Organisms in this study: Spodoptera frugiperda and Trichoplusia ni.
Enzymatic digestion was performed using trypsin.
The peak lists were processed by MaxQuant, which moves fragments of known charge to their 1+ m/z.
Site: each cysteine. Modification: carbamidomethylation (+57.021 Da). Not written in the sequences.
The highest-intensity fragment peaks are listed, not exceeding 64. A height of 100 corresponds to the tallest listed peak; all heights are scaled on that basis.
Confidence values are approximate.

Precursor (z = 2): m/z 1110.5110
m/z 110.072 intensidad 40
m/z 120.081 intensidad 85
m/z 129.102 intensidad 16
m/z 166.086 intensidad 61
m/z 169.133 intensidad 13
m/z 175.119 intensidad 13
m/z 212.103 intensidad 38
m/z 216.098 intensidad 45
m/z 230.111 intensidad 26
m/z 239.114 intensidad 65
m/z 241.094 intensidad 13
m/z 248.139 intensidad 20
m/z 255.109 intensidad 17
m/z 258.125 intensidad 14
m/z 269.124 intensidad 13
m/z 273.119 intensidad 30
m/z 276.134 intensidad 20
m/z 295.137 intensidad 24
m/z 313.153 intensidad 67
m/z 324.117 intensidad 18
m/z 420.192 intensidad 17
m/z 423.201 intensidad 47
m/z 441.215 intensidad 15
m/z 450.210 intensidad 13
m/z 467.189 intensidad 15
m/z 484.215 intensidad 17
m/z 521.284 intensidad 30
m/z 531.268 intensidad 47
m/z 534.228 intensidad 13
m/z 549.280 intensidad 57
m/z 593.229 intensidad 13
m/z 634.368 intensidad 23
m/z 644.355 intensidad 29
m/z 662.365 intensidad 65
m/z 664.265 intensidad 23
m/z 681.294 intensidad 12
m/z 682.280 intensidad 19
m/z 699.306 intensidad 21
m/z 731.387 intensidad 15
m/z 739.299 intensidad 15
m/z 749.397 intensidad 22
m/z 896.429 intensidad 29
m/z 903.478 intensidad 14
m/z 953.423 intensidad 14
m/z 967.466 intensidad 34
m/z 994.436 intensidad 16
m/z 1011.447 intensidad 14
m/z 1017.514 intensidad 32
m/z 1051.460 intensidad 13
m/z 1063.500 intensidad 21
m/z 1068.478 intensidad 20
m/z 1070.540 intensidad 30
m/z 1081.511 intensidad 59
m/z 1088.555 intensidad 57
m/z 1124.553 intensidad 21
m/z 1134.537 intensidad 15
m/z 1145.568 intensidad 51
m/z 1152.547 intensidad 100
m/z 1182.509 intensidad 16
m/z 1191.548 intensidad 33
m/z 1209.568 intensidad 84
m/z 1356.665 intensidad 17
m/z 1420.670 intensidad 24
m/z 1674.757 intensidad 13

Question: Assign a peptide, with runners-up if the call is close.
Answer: HTGPGVLSM(ox)ANAGPNTNGSQFF
Confidence: 0.99
Lower-ranked matches: none

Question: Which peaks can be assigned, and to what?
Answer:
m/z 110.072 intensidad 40 [Imm-H]
m/z 120.081 intensidad 85 [Imm-F]
m/z 129.102 intensidad 16 [unknown]
m/z 166.086 intensidad 61 [y1]
m/z 169.133 intensidad 13 [unknown]
m/z 175.119 intensidad 13 [unknown]
m/z 212.103 intensidad 38 [int(PN)]
m/z 216.098 intensidad 45 [int(NT)]
m/z 230.111 intensidad 26 [unknown]
m/z 239.114 intensidad 65 [b2]
m/z 241.094 intensidad 13 [unknown]
m/z 248.139 intensidad 20 [int(QF-CO)]
m/z 255.109 intensidad 17 [int(TNG-H2O)]
m/z 258.125 intensidad 14 [unknown]
m/z 269.124 intensidad 13 [int(GPN)]
m/z 273.119 intensidad 30 [int(TNG)]
m/z 276.134 intensidad 20 [int(QF)]
m/z 295.137 intensidad 24 [unknown]
m/z 313.153 intensidad 67 [y2]
m/z 324.117 intensidad 18 [unknown]
m/z 420.192 intensidad 17 [unknown]
m/z 423.201 intensidad 47 [y3-H2O]
m/z 441.215 intensidad 15 [y3]
m/z 450.210 intensidad 13 [b5]
m/z 467.189 intensidad 15 [unknown]
m/z 484.215 intensidad 17 [int(PNTNG)]
m/z 521.284 intensidad 30 [a6]
m/z 531.268 intensidad 47 [b6-H2O]
m/z 534.228 intensidad 13 [unknown]
m/z 549.280 intensidad 57 [b6]
m/z 593.229 intensidad 13 [unknown]
m/z 634.368 intensidad 23 [a7]
m/z 644.355 intensidad 29 [b7-H2O]
m/z 662.365 intensidad 65 [b7]
m/z 664.265 intensidad 23 [unknown]
m/z 681.294 intensidad 12 [y6-H2O]
m/z 682.280 intensidad 19 [y6-NH3]
m/z 699.306 intensidad 21 [y6]
m/z 731.387 intensidad 15 [b8-H2O]
m/z 739.299 intensidad 15 [unknown]
m/z 749.397 intensidad 22 [b8]
m/z 896.429 intensidad 29 [b9]
m/z 903.478 intensidad 14 [unknown]
m/z 953.423 intensidad 14 [unknown]
m/z 967.466 intensidad 34 [b10]
m/z 994.436 intensidad 16 [y9-NH3]
m/z 1011.447 intensidad 14 [y9]
m/z 1017.514 intensidad 32 [b11-CH4SO]
m/z 1051.460 intensidad 13 [y10-NH3]
m/z 1063.500 intensidad 21 [b11-H2O]
m/z 1068.478 intensidad 20 [y10]
m/z 1070.540 intensidad 30 [unknown]
m/z 1081.511 intensidad 59 [b11]
m/z 1088.555 intensidad 57 [b12-CH4SO]
m/z 1124.553 intensidad 21 [a12]
m/z 1134.537 intensidad 15 [b12-H2O]
m/z 1145.568 intensidad 51 [b13-CH4SO]
m/z 1152.547 intensidad 100 [b12]
m/z 1182.509 intensidad 16 [unknown]
m/z 1191.548 intensidad 33 [b13-H2O]
m/z 1209.568 intensidad 84 [b13]
m/z 1356.665 intensidad 17 [b15-CH4SO]
m/z 1420.670 intensidad 24 [b15]
m/z 1674.757 intensidad 13 [b18-H2O]